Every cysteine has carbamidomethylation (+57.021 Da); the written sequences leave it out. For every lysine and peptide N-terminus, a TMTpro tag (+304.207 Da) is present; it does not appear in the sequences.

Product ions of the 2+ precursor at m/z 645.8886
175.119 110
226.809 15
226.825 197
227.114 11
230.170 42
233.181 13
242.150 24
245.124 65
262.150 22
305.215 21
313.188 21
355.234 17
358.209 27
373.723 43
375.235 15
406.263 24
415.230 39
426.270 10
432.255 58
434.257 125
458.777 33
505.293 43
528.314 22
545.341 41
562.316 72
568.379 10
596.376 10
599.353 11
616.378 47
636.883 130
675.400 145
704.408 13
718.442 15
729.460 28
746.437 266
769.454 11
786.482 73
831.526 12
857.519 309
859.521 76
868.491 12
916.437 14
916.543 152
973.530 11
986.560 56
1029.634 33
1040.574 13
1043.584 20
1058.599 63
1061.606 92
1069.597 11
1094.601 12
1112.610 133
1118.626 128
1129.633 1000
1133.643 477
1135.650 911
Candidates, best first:
  EAGLALGLSR | very strong, 99%
PTMs: only the fixed ones | Chemical formula: C50[13C]7H100N14[15N]2O17 | Precursor error: -0.1 ppm | Matched intensity: 38% | Cleavages seen: 9 of 9 | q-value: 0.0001 | Measured neutral mass: 1289.763 Da | Order not fixed by the main ion series: none
Ions assigned: {"y1": 175.119, "internal AGL": 242.150, "y2-NH3": 245.124, "y2": 262.150, "intact tag": 305.215, "internal AGLA": 313.188, "internal GLAL": 355.234, "y3-NH3": 358.209, "y3": 375.235, "a1": 406.263, "y4-NH3": 415.230, "y4": 432.255, "b1": 434.257, "b2": 505.293, "y5-NH3": 528.314, "y5": 545.341, "b3": 562.316, "y6-NH3": 599.353, "y6": 616.378, "p-H2O 2+": 636.883, "b4": 675.400, "a5": 718.442, "y7": 729.460, "b5": 746.437, "y8-NH3": 769.454, "y8": 786.482, "a6": 831.526, "y9": 857.519, "b6": 859.521, "b7": 916.543, "b8": 1029.634}

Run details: The digesting enzyme was trypsin. Run on Orbitrap Fusion Lumos.